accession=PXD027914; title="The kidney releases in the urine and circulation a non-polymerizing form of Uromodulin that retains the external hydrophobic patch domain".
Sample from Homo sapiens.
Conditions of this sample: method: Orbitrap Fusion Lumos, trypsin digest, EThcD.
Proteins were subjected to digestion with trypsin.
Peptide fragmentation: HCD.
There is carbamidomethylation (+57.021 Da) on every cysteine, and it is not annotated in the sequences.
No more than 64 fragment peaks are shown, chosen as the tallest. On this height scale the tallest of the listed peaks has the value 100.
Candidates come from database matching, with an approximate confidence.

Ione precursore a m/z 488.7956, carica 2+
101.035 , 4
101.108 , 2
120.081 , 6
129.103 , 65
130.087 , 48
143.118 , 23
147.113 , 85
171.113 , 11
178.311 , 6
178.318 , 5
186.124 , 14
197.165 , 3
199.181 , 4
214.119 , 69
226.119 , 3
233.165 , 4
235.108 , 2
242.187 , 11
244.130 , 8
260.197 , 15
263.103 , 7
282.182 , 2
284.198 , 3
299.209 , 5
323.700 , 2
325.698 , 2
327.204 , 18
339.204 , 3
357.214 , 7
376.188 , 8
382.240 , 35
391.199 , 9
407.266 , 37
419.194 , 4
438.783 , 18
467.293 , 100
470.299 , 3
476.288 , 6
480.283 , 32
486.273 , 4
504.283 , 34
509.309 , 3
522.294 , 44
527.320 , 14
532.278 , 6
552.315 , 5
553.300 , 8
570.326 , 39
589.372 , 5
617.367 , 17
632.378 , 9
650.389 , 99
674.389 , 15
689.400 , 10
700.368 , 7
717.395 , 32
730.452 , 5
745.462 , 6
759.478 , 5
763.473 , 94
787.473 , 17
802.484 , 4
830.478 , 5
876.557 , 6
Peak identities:
101.035 b1
101.108 K immonium
120.081 F immonium
129.103 y1-H2O
130.087 y1-NH3
147.113 y1
186.124 a2
214.119 b2
235.108 internal-DF-CO
242.187 y2-H2O
244.130 internal-KD
260.197 y2
263.103 internal-DF
299.209 a3
325.698 y5++
327.204 b3
357.214 internal-LKD
376.188 internal-DFL
382.240 y6++
391.199 internal-KDF
407.266 y3
438.783 y7++
470.299 internal-LLKD
480.283 prec-NH3++
504.283 y4-H2O
522.294 y4
552.315 b5-H2O
553.300 b5-NH3
570.326 b5
632.378 y5-H2O
650.389 y5
689.400 a6
700.368 b6-NH3
717.395 b6
745.462 y6-H2O
763.473 y6
802.484 a7
830.478 b7
876.557 y7
Leading candidate: (carb)-GLLKDFLK
Confidence in the match: 0.90
PTMs: carbamylation on the N-terminus
Monoisotopic mass: 975.5753 Da
Error: +1.4 ppm
Explained intensity: 77%
Residues whose order the peaks leave open: none